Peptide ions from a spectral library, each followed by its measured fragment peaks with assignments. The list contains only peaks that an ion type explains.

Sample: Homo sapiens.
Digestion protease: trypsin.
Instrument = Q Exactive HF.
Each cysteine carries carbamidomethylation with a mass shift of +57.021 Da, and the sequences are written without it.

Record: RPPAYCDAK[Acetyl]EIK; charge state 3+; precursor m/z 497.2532
126.092	50	imm K(ac)-17
129.102	28	y1-18
130.086	21	y1-17
133.043	29	imm C(cam)
136.076	100	imm Y
147.113	28	y1
254.160	17	b2
260.196	20	y2
357.177	15	internal DAK[Acetyl]
371.231	10	y3-18
394.256	27	a4
422.250	78	b4
557.315	27	a5
559.342	23	y4
585.314	38	b5
630.381	13	y5
745.408	23	y6
Confidence: 99%

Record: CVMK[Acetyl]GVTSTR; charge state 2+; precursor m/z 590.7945
126.092	44	imm K(ac)-17
133.043	6	a1
175.120	8	y1
232.112	100	a2
258.144	9	internal GVT
260.106	43	b2
302.154	6	y6-17^2
363.197	9	y3
391.147	7	b3
464.245	12	y4
620.337	72	y6
790.438	37	y7
921.478	56	y8
Confidence: 99%